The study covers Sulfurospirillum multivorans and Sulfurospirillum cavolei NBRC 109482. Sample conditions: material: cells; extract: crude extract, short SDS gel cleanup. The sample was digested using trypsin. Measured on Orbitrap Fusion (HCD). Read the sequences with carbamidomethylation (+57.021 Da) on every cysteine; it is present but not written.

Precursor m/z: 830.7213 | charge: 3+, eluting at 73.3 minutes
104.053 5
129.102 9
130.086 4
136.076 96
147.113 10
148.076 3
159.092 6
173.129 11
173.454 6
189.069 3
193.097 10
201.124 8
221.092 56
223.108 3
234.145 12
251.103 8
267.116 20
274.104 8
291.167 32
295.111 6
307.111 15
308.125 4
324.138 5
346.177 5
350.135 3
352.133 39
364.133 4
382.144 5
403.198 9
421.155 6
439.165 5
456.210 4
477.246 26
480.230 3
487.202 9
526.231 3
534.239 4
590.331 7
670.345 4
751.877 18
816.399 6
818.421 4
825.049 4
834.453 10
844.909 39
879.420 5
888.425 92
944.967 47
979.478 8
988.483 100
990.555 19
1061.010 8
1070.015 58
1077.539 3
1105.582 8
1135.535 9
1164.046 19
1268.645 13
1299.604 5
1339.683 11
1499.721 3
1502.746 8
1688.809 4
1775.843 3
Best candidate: YGMYSLSGEYAYDRPFLWGSK
Match confidence: confident
PTMs: none
Share of listed intensity explained: 91%
Bond coverage: 19 of 20
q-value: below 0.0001
Protein: Cbb3-type cytochrome c oxidase subunit CcoO (ccoO, A0AA86AN52)
Residues: 79-99
Species: Sulfurospirillum multivorans
Observed mass: 2489.142 Da
Order taken from the database: P15-F16
Peak labels: 147.113 -> y1, 234.145 -> y2, 291.167 -> y3, 477.246 -> y4, 590.331 -> y5, 834.453 -> y7, 990.555 -> y8, 1105.582 -> y9, 1268.645 -> y10, 1339.683 -> y11, 670.345 -> y11++, 1502.746 -> y12, 751.877 -> y12++, 816.399 -> y13++, 1688.809 -> y14, 844.909 -> y14++, 1775.843 -> y15, 888.425 -> y15++, 944.967 -> y16++, 988.483 -> y17++, 1070.015 -> y18++, 1135.535 -> y19++, 1164.046 -> y20++, 221.092 -> b2, 352.133 -> b3, 129.102 -> y1-H2O, 130.086 -> y1-NH3, 879.420 -> y15-H2O++, 979.478 -> y17-H2O++, 1061.010 -> y18-H2O++, 193.097 -> a2, 324.138 -> a3, 825.049 -> precursor-NH3+++, 173.129 -> int. SL-CO, 189.069 -> int. GM, 201.124 -> int. SL, 223.108 -> int. YS-CO, 251.103 -> int. YS, 267.116 -> int. MY-CO, 274.104 -> int. SGE, 295.111 -> int. MY, 350.135 -> int. GEY, 364.133 -> int. MYS-H2O, 382.144 -> int. MYS, 439.165 -> int. GMYS, 104.053 -> imm M, 136.076 -> imm Y, 159.092 -> imm W